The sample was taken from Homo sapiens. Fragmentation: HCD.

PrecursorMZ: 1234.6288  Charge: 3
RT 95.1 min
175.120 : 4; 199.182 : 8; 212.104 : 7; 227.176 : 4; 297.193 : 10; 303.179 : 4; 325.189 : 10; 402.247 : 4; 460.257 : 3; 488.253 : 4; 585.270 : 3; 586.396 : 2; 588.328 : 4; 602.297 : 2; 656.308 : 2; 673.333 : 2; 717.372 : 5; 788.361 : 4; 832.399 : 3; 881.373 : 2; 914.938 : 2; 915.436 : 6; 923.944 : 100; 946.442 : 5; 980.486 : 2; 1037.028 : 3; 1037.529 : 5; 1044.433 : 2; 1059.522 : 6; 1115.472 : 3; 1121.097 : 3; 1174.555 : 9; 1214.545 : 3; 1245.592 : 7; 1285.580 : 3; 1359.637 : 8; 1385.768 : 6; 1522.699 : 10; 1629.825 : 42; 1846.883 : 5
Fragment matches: 1174.56 = y_9 | 1245.59 = y_10 | 1059.52 = y_8 | 915.44 = y_16-H2O^2+ | 946.44 = y_7 | 717.37 = y_5 | 1037.53 = y_18^2+ | 175.12 = y_1 | 303.18 = y_2 | 402.25 = y_3 | 588.33 = y_4 | 832.40 = y_6
Top candidate: [Acetyl]-ATLAGALASSSKEENRIIPGGIYDADLNDEWVQR
Probability correct: 90%
Modifications: acetylation on the N-terminus
Calculated mass: 3700.8333 Da
Precursor error: +8.4 ppm
Backbone bonds with an ion: 11 of 33
Measured neutral mass: 3700.865 Da
Order not fixed by the main ion series: A1-R16, I17-D24